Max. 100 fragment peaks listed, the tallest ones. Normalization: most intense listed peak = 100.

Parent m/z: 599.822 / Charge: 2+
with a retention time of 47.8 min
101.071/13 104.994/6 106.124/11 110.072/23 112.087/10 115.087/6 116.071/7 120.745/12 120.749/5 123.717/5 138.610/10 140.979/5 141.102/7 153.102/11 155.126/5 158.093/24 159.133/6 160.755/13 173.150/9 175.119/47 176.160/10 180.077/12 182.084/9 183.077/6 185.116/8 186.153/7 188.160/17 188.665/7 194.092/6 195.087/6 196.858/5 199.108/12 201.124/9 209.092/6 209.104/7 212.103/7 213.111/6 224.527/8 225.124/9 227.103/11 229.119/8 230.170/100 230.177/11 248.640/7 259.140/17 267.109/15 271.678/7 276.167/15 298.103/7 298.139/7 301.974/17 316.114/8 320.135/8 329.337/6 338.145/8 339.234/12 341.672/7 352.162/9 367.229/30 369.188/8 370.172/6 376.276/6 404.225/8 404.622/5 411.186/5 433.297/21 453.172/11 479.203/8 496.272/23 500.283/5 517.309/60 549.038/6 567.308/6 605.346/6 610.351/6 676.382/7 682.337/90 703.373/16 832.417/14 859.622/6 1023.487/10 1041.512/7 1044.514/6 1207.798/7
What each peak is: 175.119 -> y1 +R, 276.167 -> y2 +T, 404.225 -> y3 +Q, 517.309 -> y4 +I, 703.373 -> y6 +AD, 832.417 -> y7 +E, 367.229 -> b1 +(tmt)-H, 496.272 -> b2 +E, 567.308 -> b3 +A, 682.337 -> b4 +D, 341.672 -> b4++, 158.093 -> y1-NH3, 259.140 -> y2-NH3, 500.283 -> y4-NH3, 339.234 -> a1, 298.103 -> int EAD-H2O, 316.114 -> int EAD, 101.071 -> imm Q, 110.072 -> imm H, 112.087 -> imm R-NH3, 230.170 -> intact tag
Best candidate: (tmt)-HEADIQTR
Conf.: 99%
Modifications: a TMT 6/10/11-plex tag on the N-terminus
Theoretical neutral mass: 1197.6305 Da
Matched intensity: 51%
Backbone bonds with an ion: 7 of 7
Species: Drosophila melanogaster
Precursor neutral mass: 1197.629 Da
Order taken from the database: none

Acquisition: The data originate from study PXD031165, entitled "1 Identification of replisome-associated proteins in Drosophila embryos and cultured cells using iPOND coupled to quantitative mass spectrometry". Sample origin: Drosophila melanogaster. Sample details: material: whole embryos; time: 3-5 h after egg laying (post-MZT); extract: iPOND streptavidin pull-down of EdU-labelled nascent chromatin; multiplexed conditions: EdU pulse and thymidine chase replicates. Enzyme used for proteolysis: trypsin. Which fragmentation method? HCD.